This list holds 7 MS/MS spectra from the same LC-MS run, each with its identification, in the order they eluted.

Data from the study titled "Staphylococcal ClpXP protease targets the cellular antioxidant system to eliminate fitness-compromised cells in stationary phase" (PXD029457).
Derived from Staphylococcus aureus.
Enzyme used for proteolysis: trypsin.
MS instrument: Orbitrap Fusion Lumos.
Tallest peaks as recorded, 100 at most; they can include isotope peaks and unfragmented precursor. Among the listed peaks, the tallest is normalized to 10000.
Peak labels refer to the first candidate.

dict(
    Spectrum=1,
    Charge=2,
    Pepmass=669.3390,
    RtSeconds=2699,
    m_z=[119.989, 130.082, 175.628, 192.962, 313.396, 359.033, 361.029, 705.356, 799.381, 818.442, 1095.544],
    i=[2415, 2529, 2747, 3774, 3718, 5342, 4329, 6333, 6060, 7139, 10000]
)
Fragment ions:
ion	m/z
y6	705.356
y7	818.442
y9	1095.544
First choice: LENYLQIDSSR, probable

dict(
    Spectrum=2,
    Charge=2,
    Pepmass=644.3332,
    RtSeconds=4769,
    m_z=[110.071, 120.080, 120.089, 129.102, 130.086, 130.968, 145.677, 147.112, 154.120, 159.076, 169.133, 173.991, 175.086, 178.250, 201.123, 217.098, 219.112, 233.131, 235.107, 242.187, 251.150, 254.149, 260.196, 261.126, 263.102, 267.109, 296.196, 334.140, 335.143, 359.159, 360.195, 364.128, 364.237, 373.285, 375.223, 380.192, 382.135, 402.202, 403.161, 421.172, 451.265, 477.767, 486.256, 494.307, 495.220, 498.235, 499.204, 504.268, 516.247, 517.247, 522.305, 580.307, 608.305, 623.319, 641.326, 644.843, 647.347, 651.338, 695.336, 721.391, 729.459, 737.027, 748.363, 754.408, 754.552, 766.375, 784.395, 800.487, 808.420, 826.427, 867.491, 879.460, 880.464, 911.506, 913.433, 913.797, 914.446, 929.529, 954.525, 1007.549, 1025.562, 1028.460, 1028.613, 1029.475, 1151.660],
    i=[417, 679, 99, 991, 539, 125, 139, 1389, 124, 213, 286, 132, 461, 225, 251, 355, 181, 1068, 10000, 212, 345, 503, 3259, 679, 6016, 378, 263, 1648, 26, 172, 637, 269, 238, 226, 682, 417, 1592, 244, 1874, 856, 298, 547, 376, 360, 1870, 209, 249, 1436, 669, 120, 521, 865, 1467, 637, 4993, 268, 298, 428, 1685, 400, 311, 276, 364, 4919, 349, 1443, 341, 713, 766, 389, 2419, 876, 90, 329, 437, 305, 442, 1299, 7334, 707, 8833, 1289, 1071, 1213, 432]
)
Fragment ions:
ion	m/z
y1	147.112
y2	260.196
y3	375.223
y4	504.268
y5	641.326
y6	754.408
y7	867.491
y8	954.525
y8(2+)	477.767
y9	1025.562
b2	263.102
b3	334.140
b4	421.172
b6	647.347
b7	784.395
b8	913.433
b9	1028.460
y1-H2O	129.102
y1-NH3	130.086
y2-H2O	242.187
y4-H2O	486.256
y5-H2O	623.319
y9-H2O	1007.549
b4-H2O	403.161
b5-H2O	516.247
a2	235.107
int. AS	159.076
int. SL	201.123
int. FA	219.112
int. LH	251.150
int. HE	267.109
int. LLH	364.237
int. LHE	380.192
int. HED	382.135
int. SLLH	451.265
int. LHED	495.220
imm(H)	110.071
imm(F)	120.080
b3 13C	335.143
b5-H2O 13C	517.247
First choice: DFASLLHEDLK, secure
Protein: Small ribosomal subunit protein uS3 (rpsC, P66552)
Species: Staphylococcus aureus

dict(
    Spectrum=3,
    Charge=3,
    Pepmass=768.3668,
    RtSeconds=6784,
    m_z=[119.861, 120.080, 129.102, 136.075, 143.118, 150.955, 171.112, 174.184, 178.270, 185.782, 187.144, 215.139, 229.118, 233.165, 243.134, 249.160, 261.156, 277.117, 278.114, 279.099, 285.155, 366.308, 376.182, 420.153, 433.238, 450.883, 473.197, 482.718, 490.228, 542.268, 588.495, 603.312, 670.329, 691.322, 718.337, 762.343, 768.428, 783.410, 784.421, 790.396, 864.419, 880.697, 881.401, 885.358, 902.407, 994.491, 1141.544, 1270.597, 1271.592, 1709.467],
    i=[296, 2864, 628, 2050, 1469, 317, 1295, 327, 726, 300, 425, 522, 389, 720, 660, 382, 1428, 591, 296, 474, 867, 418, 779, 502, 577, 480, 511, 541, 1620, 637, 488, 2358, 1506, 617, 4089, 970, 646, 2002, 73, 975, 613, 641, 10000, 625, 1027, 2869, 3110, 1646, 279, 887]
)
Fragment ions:
ion	m/z
y2	261.156
y3	376.182
y4	490.228
y5	603.312
y6	718.337
y7	881.401
y8	994.491
y9	1141.544
y10	1270.597
b2	171.112
b3	285.155
b7	762.343
y1-H2O	129.102
y4-NH3	473.197
b9-H2O	902.407
a2	143.118
int. TI-CO	187.144
int. TI	215.139
int. DL	229.118
int. IE	243.134
int. EF	277.117
int. NY	278.114
int. YD	279.099
imm(F)	120.080
imm(Y)	136.075
y10 13C	1271.592
First choice: AVNYENAGTIEFIYDLNDNK, secure

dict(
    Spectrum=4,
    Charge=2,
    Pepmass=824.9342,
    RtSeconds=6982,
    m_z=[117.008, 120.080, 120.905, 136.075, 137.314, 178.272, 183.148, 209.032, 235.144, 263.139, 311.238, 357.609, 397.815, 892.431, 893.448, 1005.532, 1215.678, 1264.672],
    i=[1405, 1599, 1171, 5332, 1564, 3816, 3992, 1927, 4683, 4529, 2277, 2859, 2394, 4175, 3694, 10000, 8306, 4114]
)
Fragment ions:
ion	m/z
y8	892.431
y9	1005.532
y11	1215.678
b2	263.139
a2	235.144
imm(Y)	136.075
First choice: VYGNPILTMVEGEVK, probable
Protein: Dihydroorotase (pyrC, P65905)
Species: Staphylococcus aureus

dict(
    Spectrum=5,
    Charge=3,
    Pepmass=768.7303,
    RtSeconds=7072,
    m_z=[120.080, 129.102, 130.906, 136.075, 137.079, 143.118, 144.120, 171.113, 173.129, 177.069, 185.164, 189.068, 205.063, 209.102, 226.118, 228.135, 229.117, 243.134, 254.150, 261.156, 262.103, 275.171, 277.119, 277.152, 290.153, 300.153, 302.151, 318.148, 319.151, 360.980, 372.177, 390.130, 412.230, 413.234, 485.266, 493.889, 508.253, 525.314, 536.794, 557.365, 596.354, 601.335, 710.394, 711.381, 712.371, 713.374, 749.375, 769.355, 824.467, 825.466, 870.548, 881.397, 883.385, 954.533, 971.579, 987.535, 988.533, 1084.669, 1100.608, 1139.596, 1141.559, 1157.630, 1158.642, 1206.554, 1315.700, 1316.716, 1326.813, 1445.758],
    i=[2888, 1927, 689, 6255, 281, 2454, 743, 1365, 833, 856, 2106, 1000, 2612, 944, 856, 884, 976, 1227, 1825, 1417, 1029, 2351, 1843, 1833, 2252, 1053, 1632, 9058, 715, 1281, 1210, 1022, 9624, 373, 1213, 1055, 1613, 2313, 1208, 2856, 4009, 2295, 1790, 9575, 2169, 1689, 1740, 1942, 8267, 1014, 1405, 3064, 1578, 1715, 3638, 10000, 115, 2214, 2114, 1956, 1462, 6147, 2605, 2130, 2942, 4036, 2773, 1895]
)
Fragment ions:
ion	m/z
y3	275.171
y4	412.230
y5	525.314
y6	596.354
y7	710.394
b2	205.063
b3	318.148
b6	601.335
y1-H2O	129.102
y9-NH3(2+)	485.266
b3-CH4SO	254.150
b7-H2O	712.371
b12-CH4SO	1141.559
a2	177.069
a3	290.153
int. GIE	300.153
int. EME	390.130
imm(Y)	136.075
imm(Y) 13C	137.079
b3 13C	319.151
y4 13C	413.234
b7-H2O 13C	713.374
First choice: M[+15.9949]GILGIEMESAGLYLNAIHAGK, probable

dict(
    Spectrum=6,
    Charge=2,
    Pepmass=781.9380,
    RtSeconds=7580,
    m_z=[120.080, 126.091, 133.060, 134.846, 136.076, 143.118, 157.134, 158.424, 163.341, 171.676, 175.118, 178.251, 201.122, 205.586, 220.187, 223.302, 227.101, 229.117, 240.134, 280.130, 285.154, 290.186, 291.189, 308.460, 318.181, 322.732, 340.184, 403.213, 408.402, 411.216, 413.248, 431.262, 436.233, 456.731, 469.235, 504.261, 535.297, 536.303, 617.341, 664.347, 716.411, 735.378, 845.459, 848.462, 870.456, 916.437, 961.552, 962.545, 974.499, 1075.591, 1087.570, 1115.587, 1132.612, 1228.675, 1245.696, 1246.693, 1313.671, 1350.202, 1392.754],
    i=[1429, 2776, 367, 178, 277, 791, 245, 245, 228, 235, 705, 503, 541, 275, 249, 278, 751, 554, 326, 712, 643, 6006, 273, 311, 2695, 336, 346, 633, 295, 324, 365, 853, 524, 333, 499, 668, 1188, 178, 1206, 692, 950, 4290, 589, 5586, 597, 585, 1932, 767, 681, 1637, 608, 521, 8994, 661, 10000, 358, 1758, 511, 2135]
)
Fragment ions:
ion	m/z
y1	175.118
y5	716.411
y9	1132.612
y10	1245.696
b3	318.181
b4	431.262
y9-NH3	1115.587
y10-NH3	1228.675
b4-H2O	413.248
a3	290.186
int. SL	201.122
int. ID	229.117
imm(F)	120.080
imm(Y)	136.076
a3 13C	291.189
y10 13C	1246.693
First choice: FGLIDITSLKHYR, probable
Protein: Sec-independent protein translocase protein TatC (tatC, A0A0H3JPU9)
Species: Staphylococcus aureus

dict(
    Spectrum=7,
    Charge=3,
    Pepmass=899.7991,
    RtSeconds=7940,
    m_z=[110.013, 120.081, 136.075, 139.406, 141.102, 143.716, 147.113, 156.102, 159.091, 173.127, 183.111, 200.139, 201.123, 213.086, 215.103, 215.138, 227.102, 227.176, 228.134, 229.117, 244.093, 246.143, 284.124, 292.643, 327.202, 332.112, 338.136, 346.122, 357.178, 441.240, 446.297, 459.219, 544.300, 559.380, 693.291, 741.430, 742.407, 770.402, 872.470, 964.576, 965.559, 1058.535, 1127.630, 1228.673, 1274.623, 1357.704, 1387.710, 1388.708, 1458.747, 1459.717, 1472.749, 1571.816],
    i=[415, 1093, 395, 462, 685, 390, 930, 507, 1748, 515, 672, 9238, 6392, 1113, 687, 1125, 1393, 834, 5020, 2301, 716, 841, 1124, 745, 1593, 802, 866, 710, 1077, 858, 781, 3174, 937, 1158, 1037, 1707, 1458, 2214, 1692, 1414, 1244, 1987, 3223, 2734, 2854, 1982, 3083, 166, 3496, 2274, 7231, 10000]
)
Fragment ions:
ion	m/z
y1	147.113
y7	741.430
y8	872.470
y9	1058.535
y11	1274.623
y12	1387.710
y13	1458.747
y14	1571.816
b2	229.117
b3	357.178
a2	201.123
imm(W)	159.091
y12 13C	1388.708
First choice: DIQPELTSELIALSEWMGSTHVIK, probable